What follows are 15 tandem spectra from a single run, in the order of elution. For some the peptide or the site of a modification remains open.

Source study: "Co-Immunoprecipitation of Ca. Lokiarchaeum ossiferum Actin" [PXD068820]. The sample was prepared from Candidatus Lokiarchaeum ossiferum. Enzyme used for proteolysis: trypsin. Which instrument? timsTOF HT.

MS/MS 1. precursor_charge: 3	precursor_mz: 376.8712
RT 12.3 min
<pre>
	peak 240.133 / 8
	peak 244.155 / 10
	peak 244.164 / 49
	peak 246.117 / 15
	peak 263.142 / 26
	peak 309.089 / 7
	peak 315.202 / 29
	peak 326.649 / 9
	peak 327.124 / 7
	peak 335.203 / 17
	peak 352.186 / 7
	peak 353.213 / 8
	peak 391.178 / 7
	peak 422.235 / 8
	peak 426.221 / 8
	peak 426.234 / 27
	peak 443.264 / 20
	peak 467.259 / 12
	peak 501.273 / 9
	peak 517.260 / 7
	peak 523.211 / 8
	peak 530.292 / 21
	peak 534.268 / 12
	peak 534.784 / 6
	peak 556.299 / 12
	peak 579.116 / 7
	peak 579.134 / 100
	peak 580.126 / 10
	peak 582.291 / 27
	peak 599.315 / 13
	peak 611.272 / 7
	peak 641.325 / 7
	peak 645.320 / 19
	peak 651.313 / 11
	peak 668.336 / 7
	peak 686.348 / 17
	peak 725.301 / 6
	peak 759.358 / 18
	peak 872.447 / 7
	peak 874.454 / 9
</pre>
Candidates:
1. QKLNDSQAPK: 0.99
Order not fixed by the main ion series: Q1-K2, P9-K10
Annotated peaks:
- y2, 244.164
- y3, 315.202
- y4, 443.264
- y5, 530.292
- y6, 645.320
- y7, 759.358
- y8, 872.447
- b5, 599.315
- b6, 686.348
- y4-NH3, 426.234
- b2-NH3, 240.133
- b4-NH3, 467.259
- b5-NH3, 582.291
- b6-H2O, 668.336

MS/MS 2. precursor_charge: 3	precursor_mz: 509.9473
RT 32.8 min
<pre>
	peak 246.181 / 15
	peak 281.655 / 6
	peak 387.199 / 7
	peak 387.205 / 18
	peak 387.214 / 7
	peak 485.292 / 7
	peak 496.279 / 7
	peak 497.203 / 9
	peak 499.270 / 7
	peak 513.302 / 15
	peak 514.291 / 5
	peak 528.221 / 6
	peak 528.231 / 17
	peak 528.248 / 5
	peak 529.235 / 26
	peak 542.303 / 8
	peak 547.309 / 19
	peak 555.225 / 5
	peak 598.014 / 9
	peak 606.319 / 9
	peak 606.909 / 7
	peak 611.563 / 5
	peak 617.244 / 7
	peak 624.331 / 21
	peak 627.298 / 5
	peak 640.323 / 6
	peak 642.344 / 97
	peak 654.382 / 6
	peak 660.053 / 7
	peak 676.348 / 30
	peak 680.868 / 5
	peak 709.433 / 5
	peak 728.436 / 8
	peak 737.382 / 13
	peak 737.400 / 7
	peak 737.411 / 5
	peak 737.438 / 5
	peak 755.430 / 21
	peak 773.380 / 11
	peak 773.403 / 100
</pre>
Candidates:
1. EIK[Methyl]EQIPESVDVK: 0.30
2. E[Methyl]IKEQIPESVDVK: 0.30
3. EIKE[Methyl]QIPESVDVK: 0.30
Localization is not certain.
Annotated peaks, assuming the first:
- y2, 246.181
- y5, 547.309
- y6, 676.348
- y7, 773.403
- y7++, 387.205
- b4, 514.291
- b5, 642.344
- b6, 755.430
- b4-H2O, 496.279
- b5-H2O, 624.331
- b6-H2O, 737.411
- int(IK[Methyl]EQ), 513.302
- int(PESVD), 528.231
- int(PESVDV), 627.298

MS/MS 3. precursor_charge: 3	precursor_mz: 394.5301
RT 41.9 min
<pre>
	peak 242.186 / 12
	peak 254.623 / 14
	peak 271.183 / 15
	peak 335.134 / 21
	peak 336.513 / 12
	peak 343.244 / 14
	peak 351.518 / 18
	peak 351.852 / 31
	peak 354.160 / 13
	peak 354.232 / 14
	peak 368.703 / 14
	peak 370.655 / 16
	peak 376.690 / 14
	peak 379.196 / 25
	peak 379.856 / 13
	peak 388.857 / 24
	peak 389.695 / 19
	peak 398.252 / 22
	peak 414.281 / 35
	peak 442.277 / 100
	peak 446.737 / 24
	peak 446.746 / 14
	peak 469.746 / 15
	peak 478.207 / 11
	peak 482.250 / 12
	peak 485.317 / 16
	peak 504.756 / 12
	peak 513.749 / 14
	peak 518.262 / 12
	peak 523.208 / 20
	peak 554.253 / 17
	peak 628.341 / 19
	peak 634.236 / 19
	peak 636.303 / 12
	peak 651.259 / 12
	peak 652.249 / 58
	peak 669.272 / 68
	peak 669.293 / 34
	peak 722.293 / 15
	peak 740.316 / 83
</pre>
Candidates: unknown

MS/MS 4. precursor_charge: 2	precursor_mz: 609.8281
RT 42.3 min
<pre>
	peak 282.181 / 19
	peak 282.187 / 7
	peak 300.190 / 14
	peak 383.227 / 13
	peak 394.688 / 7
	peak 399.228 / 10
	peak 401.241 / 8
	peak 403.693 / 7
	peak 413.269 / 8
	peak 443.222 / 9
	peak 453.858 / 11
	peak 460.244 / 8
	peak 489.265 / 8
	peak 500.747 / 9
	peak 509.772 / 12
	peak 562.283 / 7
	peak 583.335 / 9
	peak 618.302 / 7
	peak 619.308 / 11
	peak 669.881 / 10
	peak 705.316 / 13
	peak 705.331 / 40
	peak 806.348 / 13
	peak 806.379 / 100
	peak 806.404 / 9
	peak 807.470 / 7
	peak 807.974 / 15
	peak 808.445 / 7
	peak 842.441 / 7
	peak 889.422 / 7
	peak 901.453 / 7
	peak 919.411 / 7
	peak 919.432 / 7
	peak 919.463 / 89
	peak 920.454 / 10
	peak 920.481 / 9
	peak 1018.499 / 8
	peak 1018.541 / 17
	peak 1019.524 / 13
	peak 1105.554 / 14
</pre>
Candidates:
1. LSVLTSEWQR: 0.75
Annotated peaks:
- y3, 489.265
- y4, 618.302
- y5, 705.331
- y6, 806.379
- y6++, 403.693
- y7, 919.463
- y7++, 460.244
- y8, 1018.541
- y8++, 509.772
- y9, 1105.554
- b3, 300.190
- b4, 413.269
- y6-H2O++, 394.688
- y7-H2O, 901.453
- b3-H2O, 282.181
- b6-H2O, 583.335
- int(SVLT), 401.241

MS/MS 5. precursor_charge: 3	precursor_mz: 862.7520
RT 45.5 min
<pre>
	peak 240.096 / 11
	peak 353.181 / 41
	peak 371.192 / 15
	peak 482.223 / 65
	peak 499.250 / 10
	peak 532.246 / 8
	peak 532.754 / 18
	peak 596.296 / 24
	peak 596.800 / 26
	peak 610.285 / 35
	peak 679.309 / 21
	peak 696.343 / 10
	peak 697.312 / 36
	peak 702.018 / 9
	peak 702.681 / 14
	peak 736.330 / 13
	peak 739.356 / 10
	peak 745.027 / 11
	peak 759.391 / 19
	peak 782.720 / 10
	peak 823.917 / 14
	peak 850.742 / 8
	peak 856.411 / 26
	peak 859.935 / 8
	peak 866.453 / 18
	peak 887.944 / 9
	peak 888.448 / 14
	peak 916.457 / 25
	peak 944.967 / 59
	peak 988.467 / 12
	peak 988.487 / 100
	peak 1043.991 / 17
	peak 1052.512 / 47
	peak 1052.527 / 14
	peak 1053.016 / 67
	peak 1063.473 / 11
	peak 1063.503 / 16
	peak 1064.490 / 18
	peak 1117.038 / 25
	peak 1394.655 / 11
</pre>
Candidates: no peptide assigned

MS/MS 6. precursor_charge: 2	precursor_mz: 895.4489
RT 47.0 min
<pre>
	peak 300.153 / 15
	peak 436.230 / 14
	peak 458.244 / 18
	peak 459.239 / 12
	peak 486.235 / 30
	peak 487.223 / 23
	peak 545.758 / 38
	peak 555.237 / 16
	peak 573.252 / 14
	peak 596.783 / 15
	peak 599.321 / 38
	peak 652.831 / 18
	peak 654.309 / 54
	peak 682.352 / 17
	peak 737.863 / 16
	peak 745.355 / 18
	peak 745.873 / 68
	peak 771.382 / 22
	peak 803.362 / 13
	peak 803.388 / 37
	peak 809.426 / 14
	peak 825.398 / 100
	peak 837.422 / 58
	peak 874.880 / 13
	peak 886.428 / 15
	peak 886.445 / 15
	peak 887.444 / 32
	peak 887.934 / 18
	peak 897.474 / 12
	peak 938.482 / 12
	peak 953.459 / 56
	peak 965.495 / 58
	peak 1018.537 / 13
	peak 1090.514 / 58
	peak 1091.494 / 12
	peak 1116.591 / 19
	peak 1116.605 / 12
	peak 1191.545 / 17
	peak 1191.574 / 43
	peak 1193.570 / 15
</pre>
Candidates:
1. NEEISVVSDGIEGLQAK as its M+2 isotope: 0.45
Annotated peaks:
- y11, 1116.591
- y16++, 837.422
- b5, 573.252
- b7, 771.382
- y12-H2O++, 599.321
- b5-H2O, 555.237
- b6-H2O, 654.309
- int(GIE), 300.153

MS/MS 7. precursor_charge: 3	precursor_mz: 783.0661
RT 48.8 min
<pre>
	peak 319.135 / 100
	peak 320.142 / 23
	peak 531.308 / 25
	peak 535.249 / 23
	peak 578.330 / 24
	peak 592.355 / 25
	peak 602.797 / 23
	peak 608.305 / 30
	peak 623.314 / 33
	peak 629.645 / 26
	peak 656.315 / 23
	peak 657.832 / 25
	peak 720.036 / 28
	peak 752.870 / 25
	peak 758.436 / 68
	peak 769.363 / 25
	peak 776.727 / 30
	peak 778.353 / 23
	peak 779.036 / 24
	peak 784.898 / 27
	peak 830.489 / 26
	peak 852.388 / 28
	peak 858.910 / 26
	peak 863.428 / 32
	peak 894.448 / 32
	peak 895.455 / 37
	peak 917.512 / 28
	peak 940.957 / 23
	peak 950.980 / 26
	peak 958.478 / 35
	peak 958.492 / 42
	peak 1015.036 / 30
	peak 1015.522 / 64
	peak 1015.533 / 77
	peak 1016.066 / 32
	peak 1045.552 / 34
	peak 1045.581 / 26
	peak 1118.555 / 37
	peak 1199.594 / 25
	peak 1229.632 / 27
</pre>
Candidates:
1. NGFIQSLKDDPSQ[Deamidated]SANLLAEAK: 0.85
Order not fixed by the main ion series: N1-F3, S6-D10, Q13-A15, L18-K22
Annotated peaks:
- y5, 531.308
- y7, 758.436
- y10, 1045.552
- y12, 1229.632
- y17++, 894.448
- y18++, 958.478
- y19++, 1015.036
- b3, 319.135
- b10, 1118.555
- b11++, 608.305
- b16++, 852.388

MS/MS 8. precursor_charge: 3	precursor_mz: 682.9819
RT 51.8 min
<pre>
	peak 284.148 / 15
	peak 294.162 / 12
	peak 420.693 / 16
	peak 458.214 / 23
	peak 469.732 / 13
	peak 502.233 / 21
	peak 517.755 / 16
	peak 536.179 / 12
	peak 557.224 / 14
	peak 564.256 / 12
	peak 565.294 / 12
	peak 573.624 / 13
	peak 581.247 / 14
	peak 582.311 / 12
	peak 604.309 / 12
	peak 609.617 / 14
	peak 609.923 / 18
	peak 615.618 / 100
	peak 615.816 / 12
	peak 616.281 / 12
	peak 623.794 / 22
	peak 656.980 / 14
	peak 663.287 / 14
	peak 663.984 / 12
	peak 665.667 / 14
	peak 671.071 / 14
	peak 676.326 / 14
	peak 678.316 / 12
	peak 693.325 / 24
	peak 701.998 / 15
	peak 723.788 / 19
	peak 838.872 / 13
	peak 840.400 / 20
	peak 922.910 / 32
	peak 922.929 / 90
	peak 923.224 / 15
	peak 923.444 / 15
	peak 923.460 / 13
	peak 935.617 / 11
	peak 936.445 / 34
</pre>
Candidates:
1. DWIEAPQYGFMYSTPNK: 0.50
Annotated peaks:
- y7++, 420.693
- b7, 840.400

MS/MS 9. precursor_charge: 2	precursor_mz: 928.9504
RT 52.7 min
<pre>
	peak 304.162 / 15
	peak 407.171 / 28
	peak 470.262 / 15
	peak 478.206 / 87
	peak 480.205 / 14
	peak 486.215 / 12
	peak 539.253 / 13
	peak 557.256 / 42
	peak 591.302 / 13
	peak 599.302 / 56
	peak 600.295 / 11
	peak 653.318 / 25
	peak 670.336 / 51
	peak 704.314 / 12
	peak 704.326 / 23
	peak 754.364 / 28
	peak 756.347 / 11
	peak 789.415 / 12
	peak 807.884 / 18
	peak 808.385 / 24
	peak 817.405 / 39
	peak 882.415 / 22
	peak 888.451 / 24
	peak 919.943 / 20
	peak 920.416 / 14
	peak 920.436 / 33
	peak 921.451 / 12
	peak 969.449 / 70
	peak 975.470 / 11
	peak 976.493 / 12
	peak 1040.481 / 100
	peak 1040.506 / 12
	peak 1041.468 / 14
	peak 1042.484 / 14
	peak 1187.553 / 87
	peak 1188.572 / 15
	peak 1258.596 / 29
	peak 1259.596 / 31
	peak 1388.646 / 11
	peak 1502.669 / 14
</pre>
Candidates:
1. IEINEAFASQYLACER: 0.99
Order not fixed by the main ion series: I1-E2, I3-N4, E15-R16
Annotated peaks:
- y2, 304.162
- y3, 407.171
- y4, 478.206
- y5, 591.302
- y6, 754.364
- y7, 882.415
- y8, 969.449
- y9, 1040.481
- y10, 1187.553
- y11, 1258.596
- y14++, 807.884
- b4, 470.262
- b5, 599.302
- b6, 670.336
- b7, 817.405
- b8, 888.451
- b9, 975.470
- b6-NH3, 653.318
- a7, 789.415
- precursor-H2O++, 919.943
- precursor-NH3++, 920.436
- y14++ M+1, 808.385
- y11 M+1, 1259.596

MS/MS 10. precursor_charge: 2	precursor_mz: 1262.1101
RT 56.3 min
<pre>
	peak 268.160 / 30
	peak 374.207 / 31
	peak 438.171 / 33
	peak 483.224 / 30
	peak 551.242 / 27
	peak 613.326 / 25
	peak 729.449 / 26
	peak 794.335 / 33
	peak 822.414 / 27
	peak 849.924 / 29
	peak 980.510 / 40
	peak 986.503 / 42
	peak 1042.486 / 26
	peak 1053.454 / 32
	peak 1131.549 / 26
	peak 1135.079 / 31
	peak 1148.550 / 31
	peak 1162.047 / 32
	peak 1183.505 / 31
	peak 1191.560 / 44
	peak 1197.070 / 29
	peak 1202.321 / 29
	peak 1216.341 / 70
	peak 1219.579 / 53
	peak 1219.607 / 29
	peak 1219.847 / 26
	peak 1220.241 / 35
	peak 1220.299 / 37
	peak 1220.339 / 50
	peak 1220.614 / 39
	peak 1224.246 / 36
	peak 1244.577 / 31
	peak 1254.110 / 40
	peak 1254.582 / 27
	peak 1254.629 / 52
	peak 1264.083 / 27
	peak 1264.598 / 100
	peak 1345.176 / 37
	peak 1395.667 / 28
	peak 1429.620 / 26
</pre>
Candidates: unknown

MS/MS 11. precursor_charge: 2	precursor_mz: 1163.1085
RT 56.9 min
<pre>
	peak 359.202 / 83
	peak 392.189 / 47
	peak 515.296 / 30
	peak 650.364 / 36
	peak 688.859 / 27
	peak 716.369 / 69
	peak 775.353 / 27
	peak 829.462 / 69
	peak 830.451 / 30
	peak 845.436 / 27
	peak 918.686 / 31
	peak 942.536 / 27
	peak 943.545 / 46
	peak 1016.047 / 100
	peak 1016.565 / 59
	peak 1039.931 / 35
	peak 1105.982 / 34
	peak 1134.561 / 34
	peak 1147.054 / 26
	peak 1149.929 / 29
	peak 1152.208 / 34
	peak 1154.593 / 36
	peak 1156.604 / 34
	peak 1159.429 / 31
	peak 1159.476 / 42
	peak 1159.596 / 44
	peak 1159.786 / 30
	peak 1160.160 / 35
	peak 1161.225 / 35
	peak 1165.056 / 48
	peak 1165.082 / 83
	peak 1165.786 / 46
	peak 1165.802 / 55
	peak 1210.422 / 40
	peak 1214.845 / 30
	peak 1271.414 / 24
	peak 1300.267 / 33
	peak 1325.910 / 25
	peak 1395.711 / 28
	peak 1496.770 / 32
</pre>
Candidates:
1. GVN[Deamidated]GYIITMSAGPNSVLTISTTK: 0.20
2. GKTNINLLM[Oxidation]NYILDQMRDR as its M+1 isotope: 0.15
Annotated peaks, assuming the first:
- y6, 650.364
- precursor-NH3++, 1154.593

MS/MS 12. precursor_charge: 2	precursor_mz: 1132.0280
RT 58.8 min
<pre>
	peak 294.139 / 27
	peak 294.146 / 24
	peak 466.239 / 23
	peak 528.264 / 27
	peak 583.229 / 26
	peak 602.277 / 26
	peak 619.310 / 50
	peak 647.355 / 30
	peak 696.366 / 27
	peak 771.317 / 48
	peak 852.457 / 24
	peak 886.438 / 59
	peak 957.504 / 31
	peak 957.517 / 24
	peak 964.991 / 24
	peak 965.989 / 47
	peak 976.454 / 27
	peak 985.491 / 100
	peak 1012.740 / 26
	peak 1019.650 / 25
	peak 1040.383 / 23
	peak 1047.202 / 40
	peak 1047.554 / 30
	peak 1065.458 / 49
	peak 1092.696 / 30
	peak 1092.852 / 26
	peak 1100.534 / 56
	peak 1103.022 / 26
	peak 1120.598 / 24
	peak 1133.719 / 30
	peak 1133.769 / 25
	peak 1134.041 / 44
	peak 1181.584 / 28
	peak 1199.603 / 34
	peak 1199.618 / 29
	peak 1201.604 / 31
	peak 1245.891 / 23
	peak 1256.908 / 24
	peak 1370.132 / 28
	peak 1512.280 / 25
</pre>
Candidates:
1. TPEVTC[Carbamidomethyl]VVVDVSQDDPEVQF: 0.90
Order not fixed by the main ion series: T1-T5, C6-V8, V9-D10, S12-D15, P16-V18, Q19-F20
Annotated peaks:
- y2, 294.146
- y5, 619.310
- b5, 528.264
- b8, 886.438
- b10, 1100.534
- b11, 1199.603
- b11-H2O, 1181.584

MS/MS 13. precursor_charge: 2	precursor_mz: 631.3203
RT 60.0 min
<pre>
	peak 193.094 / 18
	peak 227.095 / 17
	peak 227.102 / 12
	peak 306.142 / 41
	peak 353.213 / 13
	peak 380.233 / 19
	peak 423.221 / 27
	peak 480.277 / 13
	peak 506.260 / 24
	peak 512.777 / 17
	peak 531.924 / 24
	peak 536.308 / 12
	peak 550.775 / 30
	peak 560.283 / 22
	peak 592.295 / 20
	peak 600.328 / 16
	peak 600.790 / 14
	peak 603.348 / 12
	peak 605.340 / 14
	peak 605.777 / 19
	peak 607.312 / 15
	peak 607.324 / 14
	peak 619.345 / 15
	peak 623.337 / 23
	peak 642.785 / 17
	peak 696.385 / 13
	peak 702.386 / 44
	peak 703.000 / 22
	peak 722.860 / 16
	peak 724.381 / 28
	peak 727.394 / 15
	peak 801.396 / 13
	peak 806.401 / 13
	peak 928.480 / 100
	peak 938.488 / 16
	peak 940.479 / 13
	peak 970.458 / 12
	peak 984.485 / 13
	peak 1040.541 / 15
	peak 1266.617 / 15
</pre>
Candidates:
1. GYLPEPVTVTW: 0.90
Order not fixed by the main ion series: G1-L3, P4-E5, T8-V9, T10-W11
Annotated peaks:
- y2, 306.142
- y4, 506.260
- y5, 605.340
- y6, 702.386
- y8, 928.480
- b9-H2O, 938.488
- a2, 193.094

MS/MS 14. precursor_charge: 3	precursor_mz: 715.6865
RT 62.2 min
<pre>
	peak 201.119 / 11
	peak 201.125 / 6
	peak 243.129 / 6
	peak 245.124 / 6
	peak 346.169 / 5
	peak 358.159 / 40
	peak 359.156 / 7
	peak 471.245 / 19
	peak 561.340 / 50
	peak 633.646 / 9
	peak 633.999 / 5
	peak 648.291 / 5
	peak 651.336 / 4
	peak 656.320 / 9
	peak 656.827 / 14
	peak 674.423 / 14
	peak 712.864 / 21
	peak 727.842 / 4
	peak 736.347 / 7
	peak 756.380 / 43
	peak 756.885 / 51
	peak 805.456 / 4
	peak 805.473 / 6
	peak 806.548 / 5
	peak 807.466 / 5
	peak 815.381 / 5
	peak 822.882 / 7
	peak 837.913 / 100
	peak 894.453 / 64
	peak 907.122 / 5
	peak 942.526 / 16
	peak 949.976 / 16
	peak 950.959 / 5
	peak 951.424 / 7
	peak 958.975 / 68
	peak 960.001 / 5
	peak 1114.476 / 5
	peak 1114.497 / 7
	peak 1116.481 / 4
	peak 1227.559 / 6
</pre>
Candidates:
1. DIELYSLCEHHMLPFIGK: 0.99
Order not fixed by the main ion series: D1-I2, C8-H10, H11-M12, P14-K18
Annotated peaks:
- y5, 561.340
- y6, 674.423
- y8, 942.526
- y11++, 656.320
- y12++, 712.864
- y13++, 756.380
- y14++, 837.913
- y15++, 894.453
- y16++, 958.975
- b3, 358.159
- b4, 471.245
- y16-H2O++, 949.976
- a2, 201.125
- y11++ M+1, 656.827
- y13++ M+1, 756.885

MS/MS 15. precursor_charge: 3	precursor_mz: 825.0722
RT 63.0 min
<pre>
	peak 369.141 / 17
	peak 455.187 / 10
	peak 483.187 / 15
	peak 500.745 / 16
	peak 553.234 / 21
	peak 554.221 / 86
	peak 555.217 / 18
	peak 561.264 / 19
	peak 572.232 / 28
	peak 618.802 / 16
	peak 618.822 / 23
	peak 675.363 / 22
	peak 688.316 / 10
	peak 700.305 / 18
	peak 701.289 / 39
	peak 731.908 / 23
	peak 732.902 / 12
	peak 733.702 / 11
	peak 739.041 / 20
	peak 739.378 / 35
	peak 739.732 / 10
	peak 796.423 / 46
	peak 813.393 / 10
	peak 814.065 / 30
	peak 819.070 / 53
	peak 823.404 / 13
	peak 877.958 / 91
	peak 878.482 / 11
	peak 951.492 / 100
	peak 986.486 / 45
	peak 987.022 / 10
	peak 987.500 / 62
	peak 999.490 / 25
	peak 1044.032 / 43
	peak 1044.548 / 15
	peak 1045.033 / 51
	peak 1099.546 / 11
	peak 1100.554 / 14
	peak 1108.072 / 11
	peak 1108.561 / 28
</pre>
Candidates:
1. EQ[Deamidated]QNAFYEILHLPNLTEEQR: 0.45
2. EQQ[Deamidated]NAFYEILHLPNLTEEQR: 0.45
Localization is not certain.
Annotated peaks, assuming the first:
- y4, 561.264
- y8, 986.486
- y10++, 618.822
- y11++, 675.363
- y12++, 731.908
- y13++, 796.423
- y14++, 877.958
- y15++, 951.492
- y16++, 987.022
- y17++, 1044.032
- y18++, 1108.072
- y18+++, 739.041
- b5, 572.232
- y18-NH3++, 1099.546
- b3-H2O, 369.141
- b4-H2O, 483.187
- b5-H2O, 554.221
- b6-H2O, 701.289
- precursor-H2O+++, 819.070
- y18+++ M+1, 739.378